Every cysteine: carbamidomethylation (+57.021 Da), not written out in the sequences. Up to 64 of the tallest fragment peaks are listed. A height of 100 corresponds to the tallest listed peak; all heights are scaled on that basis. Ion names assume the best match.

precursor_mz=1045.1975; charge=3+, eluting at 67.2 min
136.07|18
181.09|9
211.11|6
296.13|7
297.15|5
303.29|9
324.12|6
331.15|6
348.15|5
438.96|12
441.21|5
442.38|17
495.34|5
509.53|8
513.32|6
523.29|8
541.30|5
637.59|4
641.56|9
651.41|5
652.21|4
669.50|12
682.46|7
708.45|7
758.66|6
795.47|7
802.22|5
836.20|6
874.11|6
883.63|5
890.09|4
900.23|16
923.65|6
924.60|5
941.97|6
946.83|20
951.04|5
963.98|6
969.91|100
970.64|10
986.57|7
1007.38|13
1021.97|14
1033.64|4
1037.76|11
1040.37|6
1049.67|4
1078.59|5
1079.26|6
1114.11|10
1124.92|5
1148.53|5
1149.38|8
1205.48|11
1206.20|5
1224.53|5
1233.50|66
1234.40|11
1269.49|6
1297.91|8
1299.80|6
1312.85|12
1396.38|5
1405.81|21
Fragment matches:
303.29 y2
637.59 y12^2
758.66 y16^2
900.23 y19^2
1021.97 y22^2
1149.38 y25^2
1233.50 y27^2
969.91 y31^3
541.30 b6
669.50 b7
1312.85 y13-H2O
523.29 b6-H2O
651.41 b7-H2O
1007.38 y32^3 or b24-H2O^2
Top candidate: GGLPSEQPAAAIAATPGEGGAGLGVDDTAAIDRK (highly likely, 90%)
Chemical formula: C132H217N39O49; Precursor error: +0.6 ppm; Matched intensity: 43%; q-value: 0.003

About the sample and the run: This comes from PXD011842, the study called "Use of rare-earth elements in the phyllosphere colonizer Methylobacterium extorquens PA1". Taxon: Methylorubrum extorquens PA1. Recorded for this sample: strain: PA1; material: bacterial cells. Digestion protease: trypsin. Acquired on Orbitrap Fusion with HCD. Fragment tolerance: 0.5 m/z.